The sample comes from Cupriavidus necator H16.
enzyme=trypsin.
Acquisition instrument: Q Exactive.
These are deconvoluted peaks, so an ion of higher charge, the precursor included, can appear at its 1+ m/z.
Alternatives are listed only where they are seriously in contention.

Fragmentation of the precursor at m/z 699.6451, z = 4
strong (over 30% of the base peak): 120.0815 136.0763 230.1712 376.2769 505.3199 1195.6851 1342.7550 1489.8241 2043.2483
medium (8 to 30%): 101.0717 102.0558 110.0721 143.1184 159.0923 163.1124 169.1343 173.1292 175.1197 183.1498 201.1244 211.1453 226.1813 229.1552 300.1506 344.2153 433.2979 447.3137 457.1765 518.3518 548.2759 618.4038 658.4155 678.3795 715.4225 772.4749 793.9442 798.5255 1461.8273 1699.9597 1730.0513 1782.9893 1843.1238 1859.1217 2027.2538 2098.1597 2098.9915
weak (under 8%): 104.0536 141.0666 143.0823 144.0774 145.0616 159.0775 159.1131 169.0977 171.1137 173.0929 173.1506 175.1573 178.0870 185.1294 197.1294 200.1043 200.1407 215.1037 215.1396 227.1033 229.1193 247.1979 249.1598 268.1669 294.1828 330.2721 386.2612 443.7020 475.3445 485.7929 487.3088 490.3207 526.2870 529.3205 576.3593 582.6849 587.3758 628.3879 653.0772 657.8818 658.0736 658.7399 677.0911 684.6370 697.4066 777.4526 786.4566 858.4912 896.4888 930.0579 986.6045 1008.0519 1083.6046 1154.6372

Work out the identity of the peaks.
ion	m/z
y_1	376.2769
y_2	505.3199
y_3	618.4038
y_5	896.4888
b_1	344.2153
b_3	798.5255
b_7	1195.6851
b_8	1342.7550
b_9	1489.8241
b_10²⁺	793.9442
b_11	1699.9597
b_14²⁺	1008.0519
y_2-H2O	487.3088
b_12-H2O	1782.9893
a_9	1461.8273
int TV-CO	173.1292
int PL-CO	183.1498
int LT-H2O	197.1294
int TV	201.1244
int PL	211.1453
int VD	215.1037
int LT	215.1396
int PLTVD	526.2870
imm Q	101.0717
imm E	102.0558
imm F	120.0815
imm Y	136.0763
tag ion	230.1712

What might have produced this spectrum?
(+229.16)-NPK(+229.16)PGQDFFPLTVDYIEK(+229.16) (prob. 99%)

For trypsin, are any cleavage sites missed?
None present.

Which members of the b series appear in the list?
b1, b3, b7, b8, b9, b10, b11 and b14.